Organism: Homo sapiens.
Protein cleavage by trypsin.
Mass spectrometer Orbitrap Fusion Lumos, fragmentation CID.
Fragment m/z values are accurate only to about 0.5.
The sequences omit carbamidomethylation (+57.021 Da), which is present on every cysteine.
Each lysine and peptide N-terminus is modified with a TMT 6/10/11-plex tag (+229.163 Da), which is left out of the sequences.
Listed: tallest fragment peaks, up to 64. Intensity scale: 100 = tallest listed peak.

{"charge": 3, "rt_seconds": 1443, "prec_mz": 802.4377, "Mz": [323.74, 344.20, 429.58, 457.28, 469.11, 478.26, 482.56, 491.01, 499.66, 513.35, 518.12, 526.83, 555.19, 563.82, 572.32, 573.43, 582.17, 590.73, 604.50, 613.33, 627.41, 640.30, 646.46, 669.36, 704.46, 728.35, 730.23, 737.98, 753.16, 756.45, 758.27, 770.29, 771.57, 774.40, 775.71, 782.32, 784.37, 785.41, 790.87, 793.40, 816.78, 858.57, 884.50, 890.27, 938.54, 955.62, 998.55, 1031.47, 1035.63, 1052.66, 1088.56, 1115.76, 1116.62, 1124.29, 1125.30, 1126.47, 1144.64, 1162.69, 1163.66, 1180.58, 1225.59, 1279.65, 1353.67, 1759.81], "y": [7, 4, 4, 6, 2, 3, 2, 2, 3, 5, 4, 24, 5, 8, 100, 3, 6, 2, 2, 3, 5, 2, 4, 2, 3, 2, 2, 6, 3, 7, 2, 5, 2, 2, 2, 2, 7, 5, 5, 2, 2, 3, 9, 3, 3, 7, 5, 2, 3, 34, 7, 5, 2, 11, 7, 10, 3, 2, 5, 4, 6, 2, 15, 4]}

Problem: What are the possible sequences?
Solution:
- PSVNEQNQVQPPPDNKR (confident, 99%)

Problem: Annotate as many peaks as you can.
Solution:
1052.66 y7
526.83 y7 2+
1353.67 b10
1126.47 b8
884.50 b6
563.82 b8 2+
955.62 y6
756.45 b5
323.74 y3 2+
1225.59 b9
513.35 b3
998.55 b7
627.41 b4
1163.66 y8-NH3
646.46 y3
1180.58 y8
1759.81 b14
478.26 y6 2+
858.57 y5
613.33 b9 2+
704.46 y10 2+
890.27 y13 2+
1035.63 y7-NH3

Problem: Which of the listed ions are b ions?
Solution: b3, b4, b5, b6, b7, b8, b9, b10 and b14.

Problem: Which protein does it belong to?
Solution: Integrator complex subunit 8 (INTS8, Q75QN2), residues 61 to 77.

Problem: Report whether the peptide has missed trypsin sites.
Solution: Yes: after K16 (1 in all).